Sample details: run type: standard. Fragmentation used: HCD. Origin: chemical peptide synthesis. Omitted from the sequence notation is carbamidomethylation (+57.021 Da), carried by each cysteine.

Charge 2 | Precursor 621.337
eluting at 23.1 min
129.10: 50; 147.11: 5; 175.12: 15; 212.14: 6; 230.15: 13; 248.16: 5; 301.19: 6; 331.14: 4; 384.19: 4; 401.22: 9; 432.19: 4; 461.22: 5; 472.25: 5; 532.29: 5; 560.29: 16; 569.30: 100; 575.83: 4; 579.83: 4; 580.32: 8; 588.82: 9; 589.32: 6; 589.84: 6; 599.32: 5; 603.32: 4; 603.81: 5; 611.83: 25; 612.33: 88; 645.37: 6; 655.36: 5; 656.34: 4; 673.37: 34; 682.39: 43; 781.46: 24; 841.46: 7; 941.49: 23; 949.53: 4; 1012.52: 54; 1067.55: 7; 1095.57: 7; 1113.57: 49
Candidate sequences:
#1 KTACVLPAPER (confidence 0.99)
PTMs: only the fixed ones | Chemical formula: C53H92N16O16S | Calculated monoisotopic mass: 1240.6598 Da | Explained intensity: 79% | Observed mass: 1240.659 Da | Residues whose order the peaks leave open: P9-E10
Peak assignments: y1 (175.12), b2-H2O (212.14), b2 (230.15), b3 (301.19), internal-ACV (331.14), y3-NH3 (384.19), y3 (401.22), internal-TACV (432.19), b4 (461.22), y4 (472.25), a5 (532.29), b5 (560.29), y5 (569.30), precursor-H2O(2+) (612.33), a6 (645.37), b6-H2O (655.36), b6-NH3 (656.34), b6 (673.37), y6 (682.39), y7 (781.46), b8 (841.46), y8 (941.49), y9 (1012.52), b10 (1067.55), y10 (1113.57)